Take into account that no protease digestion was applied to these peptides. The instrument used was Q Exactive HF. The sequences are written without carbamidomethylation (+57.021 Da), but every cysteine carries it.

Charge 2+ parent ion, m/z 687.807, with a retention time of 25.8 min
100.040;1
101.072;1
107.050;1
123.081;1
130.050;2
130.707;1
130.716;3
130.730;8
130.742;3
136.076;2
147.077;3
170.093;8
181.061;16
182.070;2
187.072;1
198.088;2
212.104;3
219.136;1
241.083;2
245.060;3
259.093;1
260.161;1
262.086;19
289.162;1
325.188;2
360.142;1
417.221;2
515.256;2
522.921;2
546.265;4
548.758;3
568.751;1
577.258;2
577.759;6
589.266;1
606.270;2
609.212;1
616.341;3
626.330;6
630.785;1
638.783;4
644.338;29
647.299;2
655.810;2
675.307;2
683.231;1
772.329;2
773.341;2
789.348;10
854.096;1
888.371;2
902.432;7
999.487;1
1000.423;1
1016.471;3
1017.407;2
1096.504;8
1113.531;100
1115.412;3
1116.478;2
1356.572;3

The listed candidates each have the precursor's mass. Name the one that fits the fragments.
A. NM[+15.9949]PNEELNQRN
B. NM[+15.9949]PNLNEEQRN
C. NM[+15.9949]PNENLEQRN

Answer: B
Matched b and y fragment ions: 8 for A, 10 for B and 8 for C.

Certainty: secure
Assigned peaks:
ion	m/z
y2 +RN	289.16
y3 +Q	417.22
y4 +E	546.27
y5 +E	675.31
y6 +N	789.35
y7 +L	902.43
y8 +N	1016.47
y9 +P	1113.53
y10²⁺ +M[+15.9949]	630.79
b2 +NM[+15.9949]	262.09
y6-NH3	772.33
y9-NH3	1096.50
y9-NH3²⁺	548.76
b2-CH4SO	198.09
b2-NH3	245.06
precursor-CH4SO²⁺	655.81
internal PN	212.10
internal EE-H2O	241.08
internal EE	259.09
internal PNL	325.19
Q immonium	101.07